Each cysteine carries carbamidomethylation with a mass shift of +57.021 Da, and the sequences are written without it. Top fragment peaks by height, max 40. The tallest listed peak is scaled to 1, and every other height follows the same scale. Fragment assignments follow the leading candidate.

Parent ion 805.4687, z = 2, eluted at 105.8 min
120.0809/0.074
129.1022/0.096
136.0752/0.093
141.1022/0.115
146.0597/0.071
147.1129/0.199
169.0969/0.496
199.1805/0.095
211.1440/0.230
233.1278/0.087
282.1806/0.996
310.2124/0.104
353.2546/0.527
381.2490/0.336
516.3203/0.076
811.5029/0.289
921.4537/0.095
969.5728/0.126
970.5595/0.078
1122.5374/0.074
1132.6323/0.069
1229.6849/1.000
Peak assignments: 129.1022 = y1-H2O, 136.0752 = immonium Y, 141.1022 = a2, 147.1129 = y1, 169.0969 = b2, 211.1440 = internal PL, 282.1806 = b3, 310.2124 = internal PLV, 353.2546 = a4, 381.2490 = b4, 811.5029 = y8, 969.5728 = y10, 1132.6323 = y11, 1229.6849 = y12
Likeliest peptide: APLVPYGTPVVNALAK
ID confidence: high, 99%
Competing matches: none close
Modifications: none; Molecular formula: C76H124N18O20; Precursor error: -0.7 ppm; Share of listed intensity explained: 88%; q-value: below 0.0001; Source protein: inositol-3-phosphate synthase (CHLRE_03g180250v5, A8IDE6); Organism: Chlamydomonas reinhardtii

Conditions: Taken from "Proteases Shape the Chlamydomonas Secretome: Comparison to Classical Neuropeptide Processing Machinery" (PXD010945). In terms of species, the sample is from Chlamydomonas reinhardtii. Experimental condition: material: soluble secretome of mating gametes; extract: SDS-PAGE gel slice, tryptic digest. Enzyme used for proteolysis: trypsin. Instrument = Orbitrap Fusion.